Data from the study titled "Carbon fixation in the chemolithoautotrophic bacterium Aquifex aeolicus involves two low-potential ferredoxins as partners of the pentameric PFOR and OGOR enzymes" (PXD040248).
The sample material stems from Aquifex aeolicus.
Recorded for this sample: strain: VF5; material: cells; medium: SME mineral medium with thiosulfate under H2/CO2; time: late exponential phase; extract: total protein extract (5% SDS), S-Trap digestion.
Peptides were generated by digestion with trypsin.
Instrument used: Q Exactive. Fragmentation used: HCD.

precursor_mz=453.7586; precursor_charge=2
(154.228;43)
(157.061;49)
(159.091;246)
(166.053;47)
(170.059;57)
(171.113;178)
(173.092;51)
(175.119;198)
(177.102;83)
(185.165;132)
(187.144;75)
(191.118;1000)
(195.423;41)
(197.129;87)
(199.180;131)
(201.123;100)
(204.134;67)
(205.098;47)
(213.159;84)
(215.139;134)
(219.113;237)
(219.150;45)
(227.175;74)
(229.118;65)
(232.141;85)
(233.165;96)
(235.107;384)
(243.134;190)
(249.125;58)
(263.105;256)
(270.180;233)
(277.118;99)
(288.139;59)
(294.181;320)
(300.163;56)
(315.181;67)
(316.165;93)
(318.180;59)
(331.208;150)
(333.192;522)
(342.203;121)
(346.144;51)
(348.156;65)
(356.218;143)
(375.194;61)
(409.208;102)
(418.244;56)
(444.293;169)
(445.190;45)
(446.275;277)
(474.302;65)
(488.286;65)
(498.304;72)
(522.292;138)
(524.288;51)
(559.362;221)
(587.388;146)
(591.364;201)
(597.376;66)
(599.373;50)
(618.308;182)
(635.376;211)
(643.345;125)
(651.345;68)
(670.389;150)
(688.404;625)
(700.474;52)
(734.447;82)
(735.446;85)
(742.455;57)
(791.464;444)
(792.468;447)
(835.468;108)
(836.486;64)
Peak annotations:
* 333.192 = y2
* 446.275 = y3
* 559.362 = y4
* 688.404 = y5
* 835.468 = y6
* 418.244 = y6^2+
* 219.113 = b2
* 348.156 = b3
* 315.181 = y2-H2O
* 316.165 = y2-NH3
* 670.389 = y5-H2O
* 191.118 = a2
* 356.218 = internal EIL
* 159.091 = imm. W
Candidate: AFEILWK - near certain, 99%
PTMs: none; Molecular formula: C46H67N9O10; Calculated mass: 905.5011 Da; Share of listed intensity explained: 35%; Backbone bonds with an ion: 5 of 6; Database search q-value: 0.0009; Protein match: Mannosyltransferase A (mtfA, O67183); Protein's organism: Aquifex aeolicus; Neutral mass: 905.503 Da; Stretches of unproven order: W6-K7
Another precursor seems to contribute: IGVLLDFK, 2+, precursor 452.78. Ions: b2 171.113, b3 270.180, y2 294.181, y3 409.208, y4 522.292, y5 635.376, y6 734.447, y7 791.464